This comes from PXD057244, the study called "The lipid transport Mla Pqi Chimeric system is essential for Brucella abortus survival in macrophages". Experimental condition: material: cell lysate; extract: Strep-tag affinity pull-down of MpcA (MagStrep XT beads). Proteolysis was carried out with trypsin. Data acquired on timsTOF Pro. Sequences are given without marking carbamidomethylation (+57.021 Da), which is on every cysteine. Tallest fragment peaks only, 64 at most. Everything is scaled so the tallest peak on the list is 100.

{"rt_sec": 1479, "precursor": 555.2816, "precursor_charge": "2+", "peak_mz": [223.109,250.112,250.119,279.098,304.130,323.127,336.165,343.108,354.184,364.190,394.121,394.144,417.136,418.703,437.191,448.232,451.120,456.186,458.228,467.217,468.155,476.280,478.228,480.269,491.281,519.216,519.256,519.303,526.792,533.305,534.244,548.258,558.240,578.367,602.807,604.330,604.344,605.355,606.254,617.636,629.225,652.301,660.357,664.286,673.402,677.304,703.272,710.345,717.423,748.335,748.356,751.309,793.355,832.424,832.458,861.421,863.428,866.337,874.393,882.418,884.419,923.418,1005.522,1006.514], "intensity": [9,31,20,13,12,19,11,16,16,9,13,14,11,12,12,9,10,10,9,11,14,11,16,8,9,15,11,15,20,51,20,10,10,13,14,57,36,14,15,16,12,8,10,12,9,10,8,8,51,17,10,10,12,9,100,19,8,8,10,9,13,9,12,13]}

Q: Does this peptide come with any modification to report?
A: The answer is no.

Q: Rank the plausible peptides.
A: NYDLAGTTVR [high]

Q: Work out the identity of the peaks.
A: 250.119 a2, 476.280 y4, 533.305 y5, 604.344 y6, 717.423 y7, 832.458 y8

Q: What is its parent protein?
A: 25 kDa outer-membrane immunogenic protein (omp25, Q44664), residues 188 to 197.

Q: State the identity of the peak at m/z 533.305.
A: The ion at m/z 533.305 is y5, corresponding to the last 5 residues (GTTVR), charge 1+.